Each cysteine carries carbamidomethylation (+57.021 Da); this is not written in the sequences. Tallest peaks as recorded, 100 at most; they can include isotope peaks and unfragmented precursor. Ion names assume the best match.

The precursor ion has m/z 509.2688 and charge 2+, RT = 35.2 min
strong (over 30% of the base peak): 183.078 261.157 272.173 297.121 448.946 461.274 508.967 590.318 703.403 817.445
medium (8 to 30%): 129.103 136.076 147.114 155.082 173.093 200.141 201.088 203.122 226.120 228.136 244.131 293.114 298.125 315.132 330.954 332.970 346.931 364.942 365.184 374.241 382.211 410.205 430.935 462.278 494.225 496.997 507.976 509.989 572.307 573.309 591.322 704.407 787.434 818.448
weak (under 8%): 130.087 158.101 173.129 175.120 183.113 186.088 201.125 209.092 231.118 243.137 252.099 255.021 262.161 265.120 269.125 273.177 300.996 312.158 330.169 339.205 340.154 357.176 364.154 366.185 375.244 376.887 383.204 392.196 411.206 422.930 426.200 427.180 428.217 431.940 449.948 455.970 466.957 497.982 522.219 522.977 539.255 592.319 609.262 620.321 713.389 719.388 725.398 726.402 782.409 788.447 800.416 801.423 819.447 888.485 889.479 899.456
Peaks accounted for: 129.103: y1-H2O, 130.087: y1-NH3, 147.114: y1, 173.093: a2, 173.129: internal SL-CO, 183.078: b2-H2O, 183.113: internal SL-H2O, 186.088: internal AN, 200.141: internal NL-CO, 201.088: b2, 201.125: internal SL, 228.136: internal NL, 243.137: internal LE, 244.131: y2-NH3, 261.157: y2, 262.161: y2 M+1, 297.121: b3-H2O, 298.125: b3-H2O M+1, 312.158: internal LES-H2O, 315.132: b3, 330.169: internal LES, 357.176: internal NLE, 374.241: y3, 375.244: y3 M+1, 410.205: b4-H2O, 411.206: b4-H2O M+1, 428.217: b4, 461.274: y4, 462.278: y4 M+1, 539.255: b5-H2O, 572.307: y5-H2O, 573.309: y5-H2O M+1, 590.318: y5, 591.322: y5 M+1, 703.403: y6, 704.407: y6 M+1, 800.416: y7-NH3, 801.423: y7-NH3 M+1, 817.445: y7, 818.448: y7 M+1, 819.447: y7 M+2, 888.485: y8
Match: EANLESLNK (high)
Modified residues: none | Formula: C42H72N12O17 | Calculated mass: 1016.5138 Da | Precursor mass error: +9.0 ppm | Protein's organism: Homo sapiens | Order not fixed by the main ion series: none

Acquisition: Sample from Homo sapiens. Fragmentation method: HCD.